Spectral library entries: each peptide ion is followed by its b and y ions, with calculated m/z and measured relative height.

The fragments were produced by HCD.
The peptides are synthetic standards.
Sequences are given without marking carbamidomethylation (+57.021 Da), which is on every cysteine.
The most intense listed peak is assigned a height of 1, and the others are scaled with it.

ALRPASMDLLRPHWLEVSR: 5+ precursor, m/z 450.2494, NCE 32
<pre>
* 171.118 0.041 b3(2+)
* 175.119 0.167 y1
* 185.128 0.089 b2
* 262.151 0.173 y2
* 341.230 0.202 b3
* 361.219 0.391 y3
* 469.274 0.096 y11(3+)
* 478.255 0.049 b9(2+)
* 490.262 1.000 y4
* 509.319 0.085 b5
* 512.272 0.101 y8(2+)
* 551.296 0.054 y13(3+)
* 590.323 0.121 y9(2+)
* 596.352 0.115 b6
* 603.346 0.769 y5
* 612.848 0.091 b11(2+)
* 636.337 0.051 y16(3+)
* 646.865 0.419 y10(2+)
* 661.374 0.050 b12(2+)
* 703.407 0.285 y11(2+)
* 729.904 0.151 b13(2+)
* 760.920 0.641 y12(2+)
* 789.425 0.210 y6
* 826.440 0.059 y13(2+)
* 842.419 0.045 b8
* 869.956 0.090 y14(2+)
* 905.475 0.070 y15(2+)
* 1023.537 0.117 y8
</pre>

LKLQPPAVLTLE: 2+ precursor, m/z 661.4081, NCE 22
<pre>
* 148.060 0.116 y1
* 242.186 0.072 b2
* 261.145 0.546 y2
* 355.270 0.025 b3
* 362.192 0.254 y3
* 424.274 0.024 b8(2+)
* 475.276 0.169 y4
* 480.816 0.096 b9(2+)
* 483.329 0.732 b4
* 531.340 0.605 b10(2+)
* 580.382 0.058 b5
* 587.882 0.394 b11(2+)
* 677.434 0.009 b6
* 742.435 0.065 y7
* 748.472 0.080 b7
* 839.487 1.000 y8
* 847.540 0.297 b8
* 960.624 0.490 b9
* 967.546 0.026 y9
* 1061.672 0.662 b10
* 1080.630 0.050 y10
* 1174.756 0.106 b11
</pre>

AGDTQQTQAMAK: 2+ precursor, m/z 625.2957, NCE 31
<pre>
* 129.066 0.164 b2
* 147.113 0.319 y1
* 218.150 0.494 y2
* 244.093 0.417 b3
* 345.140 0.403 b4
* 349.190 0.292 y3
* 420.228 0.418 y4
* 453.229 0.127 y8(2+)
* 473.199 0.170 b5
* 503.753 0.110 y9(2+)
* 548.286 0.292 y5
* 601.258 0.049 b6
* 649.334 0.919 y6
* 777.392 1.000 y7
* 901.401 0.044 b9
* 905.451 0.619 y8
* 1006.499 0.270 y9
* 1121.526 0.110 y10
</pre>

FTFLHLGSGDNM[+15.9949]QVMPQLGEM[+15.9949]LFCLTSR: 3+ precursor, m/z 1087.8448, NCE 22
<pre>
* 175.119 0.035 y1
* 249.123 0.011 b2
* 262.151 0.077 y2
* 363.199 0.111 y3
* 476.283 0.065 y4
* 636.313 0.152 y5
* 668.803 0.012 b12(2+)
* 671.828 0.040 y11(2+)
* 732.832 0.131 b13(2+)
* 759.419 0.031 b6
* 782.367 0.455 b14(2+)
* 783.382 0.326 y6
* 784.384 1.000 y13(2+)
* 847.887 0.355 b15(2+)
* 849.904 0.245 y14(2+)
* 896.466 0.061 y7
* 899.438 0.022 y15(2+)
* 903.472 0.026 b8
* 960.443 0.068 b17(2+)
* 1016.985 0.157 b18(2+)
* 1043.501 0.045 y8
* 1045.495 0.042 b19(2+)
* 1075.521 0.020 b10
* 1094.007 0.013 y18(2+)
* 1110.017 0.024 b20(2+)
* 1172.544 0.037 y9
* 1183.534 0.018 b21(2+)
* 1189.564 0.022 b11
* 1229.565 0.233 y10
* 1240.076 0.020 b22(2+)
* 1313.611 0.032 b23(2+)
* 1336.599 0.021 b12
* 1342.649 0.059 y11
* 1464.658 0.020 b13
* 1470.708 0.014 y12
* 1500.692 0.014 b26(2+)
* 1563.726 0.087 b14
* 1567.761 0.341 y13
* 1694.766 0.205 b15
* 1698.801 0.070 y14
</pre>

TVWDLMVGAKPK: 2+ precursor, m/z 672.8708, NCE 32
<pre>
* 147.113 0.081 y1
* 201.123 0.524 b2
* 244.166 0.361 y2
* 372.261 0.121 y3
* 387.203 0.053 b3
* 422.260 0.058 y8(2+)
* 443.298 0.064 y4
* 500.319 0.466 y5
* 502.230 0.163 b4
* 572.813 0.603 y10(2+)
* 599.388 0.424 y6
* 615.314 0.075 b5
* 622.347 0.070 y11(2+)
* 730.428 0.460 y7
* 746.354 0.066 b6
* 843.512 0.325 y8
* 958.539 0.561 y9
* 1144.618 1.000 y10
</pre>

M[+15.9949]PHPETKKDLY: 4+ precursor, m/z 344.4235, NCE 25
<pre>
* 182.081 0.737 y1
* 191.581 0.070 b3(2+)
* 295.165 0.097 y2
* 331.847 1.000 y8(3+)
* 377.533 0.359 y9(3+)
* 382.154 0.078 b3
* 384.219 0.325 y6(2+)
* 409.884 0.456 y10(3+)
* 497.266 0.637 y8(2+)
* 538.287 0.121 y4
* 565.796 0.144 y9(2+)
* 666.382 0.037 y5
* 767.430 0.060 y6
* 896.472 0.039 y7
</pre>

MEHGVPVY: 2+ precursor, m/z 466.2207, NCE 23
<pre>
* 182.081 0.873 y1
* 277.623 0.004 b5(2+)
* 281.150 0.047 y2
* 326.150 0.393 b6(2+)
* 375.684 0.120 b7(2+)
* 378.202 0.161 y3
* 398.149 0.024 b3
* 455.171 0.047 b4
* 554.239 0.512 b5
* 651.292 0.139 b6
* 671.351 0.004 y6
* 750.360 1.000 b7
</pre>

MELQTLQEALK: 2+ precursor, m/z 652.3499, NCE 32
<pre>
* 147.113 0.128 y1
* 260.197 0.075 y2
* 261.090 1.000 b2
* 331.234 0.101 y3
* 351.213 0.006 y6(2+)
* 374.174 0.175 b3
* 460.277 0.136 y4
* 465.766 0.019 y8(2+)
* 502.233 0.028 b4
* 522.308 0.022 y9(2+)
* 588.335 0.163 y5
* 603.281 0.015 b5
* 701.419 0.216 y6
* 802.467 0.613 y7
* 930.525 0.293 y8
* 1043.609 0.314 y9
* 1172.652 0.057 y10
</pre>

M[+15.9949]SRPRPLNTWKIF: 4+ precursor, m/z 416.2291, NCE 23
<pre>
* 166.086 1.000 y1
* 196.092 0.012 b3(2+)
* 279.170 0.154 y2
* 297.176 0.026 y4(2+)
* 322.668 0.017 b5(2+)
* 323.508 0.077 b8(3+)
* 347.700 0.103 y5(2+)
* 407.265 0.347 y3
* 427.737 0.302 b7(2+)
* 461.915 0.042 b11(3+)
* 484.758 0.798 b8(2+)
* 499.610 0.289 b12(3+)
* 505.625 0.066 y12(3+)
* 535.282 0.281 b9(2+)
* 593.345 0.174 y4
* 628.322 0.120 b10(2+)
* 692.369 0.150 b11(2+)
* 694.392 0.061 y5
</pre>